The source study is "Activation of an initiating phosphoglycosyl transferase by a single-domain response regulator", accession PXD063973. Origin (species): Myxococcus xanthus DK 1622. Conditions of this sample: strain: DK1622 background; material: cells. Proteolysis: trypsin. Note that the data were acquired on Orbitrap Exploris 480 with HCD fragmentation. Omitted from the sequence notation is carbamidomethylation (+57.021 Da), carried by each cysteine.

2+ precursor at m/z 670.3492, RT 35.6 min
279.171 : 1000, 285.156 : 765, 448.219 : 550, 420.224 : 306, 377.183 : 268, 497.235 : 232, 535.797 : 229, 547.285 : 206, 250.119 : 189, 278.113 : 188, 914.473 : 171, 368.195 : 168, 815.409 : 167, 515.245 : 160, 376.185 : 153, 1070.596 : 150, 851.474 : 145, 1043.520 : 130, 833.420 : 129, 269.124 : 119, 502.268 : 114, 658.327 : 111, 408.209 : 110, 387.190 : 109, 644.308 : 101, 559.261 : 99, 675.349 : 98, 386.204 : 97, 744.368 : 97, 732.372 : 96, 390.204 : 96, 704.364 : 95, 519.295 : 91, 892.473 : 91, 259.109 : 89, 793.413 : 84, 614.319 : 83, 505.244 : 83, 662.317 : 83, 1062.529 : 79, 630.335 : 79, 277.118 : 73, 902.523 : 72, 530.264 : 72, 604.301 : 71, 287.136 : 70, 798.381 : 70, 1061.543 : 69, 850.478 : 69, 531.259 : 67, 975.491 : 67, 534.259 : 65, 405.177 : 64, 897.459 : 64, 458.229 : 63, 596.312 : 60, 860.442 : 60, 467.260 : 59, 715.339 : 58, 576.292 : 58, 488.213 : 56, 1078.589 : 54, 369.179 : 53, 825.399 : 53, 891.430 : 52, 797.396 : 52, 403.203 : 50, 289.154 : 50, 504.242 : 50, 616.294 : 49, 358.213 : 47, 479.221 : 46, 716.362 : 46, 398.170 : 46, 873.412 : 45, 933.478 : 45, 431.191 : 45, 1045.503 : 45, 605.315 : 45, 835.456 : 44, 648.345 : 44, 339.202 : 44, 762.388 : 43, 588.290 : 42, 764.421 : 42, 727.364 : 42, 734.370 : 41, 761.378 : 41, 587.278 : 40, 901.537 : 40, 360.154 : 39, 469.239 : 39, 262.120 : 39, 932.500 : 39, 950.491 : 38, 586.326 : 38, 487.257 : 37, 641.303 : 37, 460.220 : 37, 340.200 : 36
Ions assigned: 279.171 is y2, 285.156 is b3, 448.219 is b4, 420.224 is a4, 377.183 is internal VNY, 547.285 is b5, 250.119 is internal NY-28, 278.113 is internal NY, 914.473 is b10-18, 815.409 is b9-18, 376.185 is internal VEF, 1043.520 is b11-18, 833.420 is b9, 658.327 is b7-17, 408.209 is y3, 387.190 is internal GTVE, 675.349 is b7, 732.372 is b8, 390.204 is y3-18, 519.295 is a5, 892.473 is y9, 259.109 is internal EF-18, 793.413 is y8, 277.118 is internal EF, 530.264 is b5-17, 604.301 is b6, 287.136 is internal GAGT, 1061.543 is b11, 715.339 is b8-17, 431.191 is b4-17, 587.278 is b6-17, 932.500 is b10
Top candidate: AVNYVGAGTVEFL
Posterior probability: 99%
Not ruled out: nothing close
Monoisotopic mass: 1338.6820 Da; Mass error: +1.4 ppm; Bond coverage: 9 of 12; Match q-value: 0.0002; Observed mass: 1338.684 Da; Order not fixed by the main ion series: A1-N3, F12-L13